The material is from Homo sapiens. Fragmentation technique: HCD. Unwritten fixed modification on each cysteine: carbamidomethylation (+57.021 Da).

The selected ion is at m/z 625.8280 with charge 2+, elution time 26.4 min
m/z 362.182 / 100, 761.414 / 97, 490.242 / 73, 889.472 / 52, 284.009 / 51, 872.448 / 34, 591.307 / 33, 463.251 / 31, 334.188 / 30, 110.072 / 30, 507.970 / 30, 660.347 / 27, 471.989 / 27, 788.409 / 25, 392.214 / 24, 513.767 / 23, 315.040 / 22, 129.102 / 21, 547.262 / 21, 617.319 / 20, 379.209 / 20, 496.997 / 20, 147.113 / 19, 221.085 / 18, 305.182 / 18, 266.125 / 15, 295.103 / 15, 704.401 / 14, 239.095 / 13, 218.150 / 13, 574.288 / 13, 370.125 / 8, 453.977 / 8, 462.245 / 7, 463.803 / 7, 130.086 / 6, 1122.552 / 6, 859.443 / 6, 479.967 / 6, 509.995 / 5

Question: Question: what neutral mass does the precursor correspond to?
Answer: Subtract 1.00728 from the m/z and multiply the result by 2: 1249.641 Da.

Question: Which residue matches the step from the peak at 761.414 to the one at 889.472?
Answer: Spacing 128.058 -> glutamine (Q), residue mass 128.059.

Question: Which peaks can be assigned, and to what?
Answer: 147.113 is y1; 218.150 is y2; 305.182 is y3; 392.214 is y4; 463.251 is y5; 591.307 is y6; 761.414 is y8; 889.472 is y9; 513.767 is y10 2+; 362.182 is b3; 490.242 is b4; 547.262 is b5; 660.347 is b6; 788.409 is b7; 859.443 is b8; 129.102 is y1-H2O; 130.086 is y1-NH3; 574.288 is y6-NH3; 872.448 is y9-NH3; 334.188 is a3; 462.245 is a4; 617.319 is precursor-NH3 2+; 266.125 is internal HQ; 379.209 is internal IHQ; 110.072 is imm(H)

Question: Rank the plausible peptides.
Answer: [Gln->pyro-Glu]-QIHQGLQASSAK
Match confidence: secure